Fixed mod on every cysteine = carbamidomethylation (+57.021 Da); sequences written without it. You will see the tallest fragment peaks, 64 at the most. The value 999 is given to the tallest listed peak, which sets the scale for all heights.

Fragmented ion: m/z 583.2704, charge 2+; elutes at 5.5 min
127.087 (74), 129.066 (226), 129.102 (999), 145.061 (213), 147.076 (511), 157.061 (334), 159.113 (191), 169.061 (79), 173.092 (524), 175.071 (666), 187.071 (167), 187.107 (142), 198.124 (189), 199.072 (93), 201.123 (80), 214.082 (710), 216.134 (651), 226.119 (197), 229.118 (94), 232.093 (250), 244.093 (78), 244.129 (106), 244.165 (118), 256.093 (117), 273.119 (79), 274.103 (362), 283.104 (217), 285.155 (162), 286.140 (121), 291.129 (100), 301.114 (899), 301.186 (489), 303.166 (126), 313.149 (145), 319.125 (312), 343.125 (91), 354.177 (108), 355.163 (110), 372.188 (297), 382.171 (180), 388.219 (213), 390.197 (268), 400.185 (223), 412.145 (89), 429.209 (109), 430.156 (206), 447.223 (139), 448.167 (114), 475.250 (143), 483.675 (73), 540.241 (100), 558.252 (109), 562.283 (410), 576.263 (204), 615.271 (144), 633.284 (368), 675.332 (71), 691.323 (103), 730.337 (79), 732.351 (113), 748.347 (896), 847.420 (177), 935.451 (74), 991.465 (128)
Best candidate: KSSDDDKENK, 0.85; or other, 0.15
Elemental formula: C45H76N14O22 | Precursor mass error: +0.3 ppm | Cleavages seen: 4 of 9 | Precursor neutral mass: 1164.526 Da
Assignments: [(129.102, "y1-H2O"), (198.124, "b2-H2O"), (216.134, "b2"), (244.129, "y2-NH3"), (285.155, "b3-H2O"), (286.140, "b3-NH3"), (303.166, "b3"), (372.188, "y3-H2O"), (390.197, "y3"), (400.185, "b4-H2O"), (730.337, "y6-H2O"), (748.347, "y6")]

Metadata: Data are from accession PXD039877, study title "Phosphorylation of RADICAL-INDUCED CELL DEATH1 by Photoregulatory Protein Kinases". Source organism: Arabidopsis thaliana. Conditions of this sample: material: recombinant GST-RCD1 protein; treatment: in vitro kinase assay with GST-PPK4; extract: TiO2 phosphopeptide enrichment. Digestion enzyme: trypsin. The instrument was Q Exactive HF, and the fragmentation method was HCD.